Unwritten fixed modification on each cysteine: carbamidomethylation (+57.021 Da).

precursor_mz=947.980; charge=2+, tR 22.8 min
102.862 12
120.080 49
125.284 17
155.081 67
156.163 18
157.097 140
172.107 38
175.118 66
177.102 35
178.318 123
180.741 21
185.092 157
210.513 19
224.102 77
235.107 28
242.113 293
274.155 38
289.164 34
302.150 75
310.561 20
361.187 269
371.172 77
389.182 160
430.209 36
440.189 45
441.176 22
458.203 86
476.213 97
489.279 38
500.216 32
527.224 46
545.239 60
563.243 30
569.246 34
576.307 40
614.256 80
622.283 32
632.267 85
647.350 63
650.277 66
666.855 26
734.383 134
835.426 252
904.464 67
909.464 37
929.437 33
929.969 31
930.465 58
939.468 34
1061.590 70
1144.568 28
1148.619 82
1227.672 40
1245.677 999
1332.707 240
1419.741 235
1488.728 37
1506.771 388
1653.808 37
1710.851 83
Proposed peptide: SPGFSSSPSLLTSASSLNR [99%]
Mods: none
Elemental formula: C80H131N23O30
Calculated mass: 1893.9432 Da
Matched intensity: 85%
Cleavages seen: 16 of 18
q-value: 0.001
Measured neutral mass: 1893.945 Da
Residues whose order the peaks leave open: S16-L17
Annotated peaks: 120.08 (F immonium) | 155.08 (int(PG)) | 157.10 (a2) | 175.12 (y1) | 185.09 (b2) | 224.10 (b3-H2O) | 235.11 (int(FS)) | 242.11 (b3) | 289.16 (y2) | 302.15 (int(PGF)) | 361.19 (a4) | 371.17 (b4-H2O) | 389.18 (b4) | 458.20 (b5-H2O) | 476.21 (b5) | 489.28 (y4) | 545.24 (b6-H2O) | 563.24 (b6) | 576.31 (y5) | 622.28 (a7) | 632.27 (b7-H2O) | 647.35 (y6) | 650.28 (b7) | 666.86 (y13 2+) | 734.38 (y7) | 835.43 (y8) | 904.46 (y18 2+) | 929.44 (b10-H2O) | 939.47 (p-NH3 2+) | 1061.59 (y10) | 1148.62 (y11) | 1227.67 (y12-H2O) | 1245.68 (y12) | 1332.71 (y13) | 1419.74 (y14) | 1506.77 (y15) | 1710.85 (y17)

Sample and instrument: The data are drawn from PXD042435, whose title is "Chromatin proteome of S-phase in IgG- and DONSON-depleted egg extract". In terms of species, the sample is from Xenopus laevis. Sample conditions: material: egg extract replicating chromatin; fraction: band 04. The digesting enzyme was trypsin. Instrument = Orbitrap Fusion Lumos.